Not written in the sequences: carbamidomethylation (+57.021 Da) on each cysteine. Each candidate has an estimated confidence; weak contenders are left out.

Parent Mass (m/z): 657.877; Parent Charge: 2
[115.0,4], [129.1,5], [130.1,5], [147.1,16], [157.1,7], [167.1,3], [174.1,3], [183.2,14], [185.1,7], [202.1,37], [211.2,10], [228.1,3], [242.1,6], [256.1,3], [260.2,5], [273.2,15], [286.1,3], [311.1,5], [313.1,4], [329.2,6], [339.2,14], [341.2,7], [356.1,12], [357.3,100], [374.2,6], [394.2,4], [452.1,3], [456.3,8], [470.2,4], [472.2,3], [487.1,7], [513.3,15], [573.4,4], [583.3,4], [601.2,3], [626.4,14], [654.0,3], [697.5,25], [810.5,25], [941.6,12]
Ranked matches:
* RAERIASVLGDK (prob. 0.95)
PTMs: none
Molecular formula: C55H99N19O18
Share of listed intensity explained: 51%
Bonds covered: 6 of 11
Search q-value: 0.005
Observed mass: 1313.739 Da
Order taken from the database: R1-A2, S7-D11
Peak identities: 357.3 -> b3; 697.5 -> b6; 147.1 -> y1; 513.3 -> b4; 339.2 -> b3-H2O; 626.4 -> b5; 941.6 -> y9-NH3; 211.2 -> b2-NH3; 329.2 -> a3; 130.1 -> y1-NH3; 228.1 -> b2

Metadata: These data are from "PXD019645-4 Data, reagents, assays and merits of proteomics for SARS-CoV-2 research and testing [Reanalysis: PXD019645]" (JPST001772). Protease for the digest: trypsin. What were the spectra measured on? Orbitrap Fusion Lumos. Fragment masses are of low resolution, good to about 0.5 m/z.